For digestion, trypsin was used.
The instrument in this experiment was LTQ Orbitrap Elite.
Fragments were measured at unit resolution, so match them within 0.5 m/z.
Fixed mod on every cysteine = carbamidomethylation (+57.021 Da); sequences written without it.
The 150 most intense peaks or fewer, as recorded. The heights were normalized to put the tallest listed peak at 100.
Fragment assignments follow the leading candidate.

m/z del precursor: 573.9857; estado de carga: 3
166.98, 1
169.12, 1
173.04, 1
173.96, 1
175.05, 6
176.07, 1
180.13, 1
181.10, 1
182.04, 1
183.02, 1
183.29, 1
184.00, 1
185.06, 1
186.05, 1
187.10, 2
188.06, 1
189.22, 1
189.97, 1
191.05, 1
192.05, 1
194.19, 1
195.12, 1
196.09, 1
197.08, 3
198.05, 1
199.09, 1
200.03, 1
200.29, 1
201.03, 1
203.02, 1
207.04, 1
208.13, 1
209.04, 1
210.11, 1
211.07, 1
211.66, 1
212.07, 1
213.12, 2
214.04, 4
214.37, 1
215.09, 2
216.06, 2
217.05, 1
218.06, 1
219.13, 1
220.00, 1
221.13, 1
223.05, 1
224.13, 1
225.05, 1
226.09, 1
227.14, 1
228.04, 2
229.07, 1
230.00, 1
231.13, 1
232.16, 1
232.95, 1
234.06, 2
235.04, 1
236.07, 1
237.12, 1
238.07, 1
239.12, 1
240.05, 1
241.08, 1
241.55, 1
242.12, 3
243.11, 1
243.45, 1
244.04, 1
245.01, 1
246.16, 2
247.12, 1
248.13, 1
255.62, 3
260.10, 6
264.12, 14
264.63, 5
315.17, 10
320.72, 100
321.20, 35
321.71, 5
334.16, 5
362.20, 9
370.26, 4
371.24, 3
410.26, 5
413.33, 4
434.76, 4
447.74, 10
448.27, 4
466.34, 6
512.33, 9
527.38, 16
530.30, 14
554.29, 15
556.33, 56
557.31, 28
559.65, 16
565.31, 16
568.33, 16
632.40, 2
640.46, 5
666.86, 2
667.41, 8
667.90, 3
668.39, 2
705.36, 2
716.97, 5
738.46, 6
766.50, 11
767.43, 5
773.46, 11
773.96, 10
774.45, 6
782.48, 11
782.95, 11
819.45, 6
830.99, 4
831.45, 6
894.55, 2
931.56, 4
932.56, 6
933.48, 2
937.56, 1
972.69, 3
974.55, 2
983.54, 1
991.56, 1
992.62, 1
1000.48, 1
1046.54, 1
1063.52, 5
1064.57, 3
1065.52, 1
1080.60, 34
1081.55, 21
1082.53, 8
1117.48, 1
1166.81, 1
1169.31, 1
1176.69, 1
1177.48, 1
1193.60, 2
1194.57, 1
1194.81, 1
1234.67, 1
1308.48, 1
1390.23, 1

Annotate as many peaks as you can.
175.05: y1+ +R, 527.38: y4+ +PVR, 264.12: y4++, 640.46: y5+ +L, 320.72: y5++, 716.97: y12++, 782.48: y13++ +M, 554.29: b4+, 667.41: b5+ +L, 766.50: b6+ +V, 447.74: b7++ +Q, 1080.60: b9+ +AD, 1193.60: b10+ +L, 413.33: y3-NH3+, 1063.52: b9-NH3+, 773.46: b13++ or y13-H2O++, 568.33: precursor-H2O+++, 767.43: b6+ iso1, 1064.57: b9-NH3+ iso1, 1081.55: b9+ iso1, 1194.57: b10+ iso1

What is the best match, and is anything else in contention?
RMHELVQADLPVRR
Est. probability: 0.99

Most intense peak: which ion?
The peak at m/z 320.72 comes from y5++, that is, the last 5 residues (LPVRR), charge 2+.

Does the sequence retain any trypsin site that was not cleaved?
2, located after R1 and R13.

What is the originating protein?
Threonine--tRNA ligase (thrS, A0A1E7YRR0), residues 123 to 136 (other genes whose proteins hold it: 1).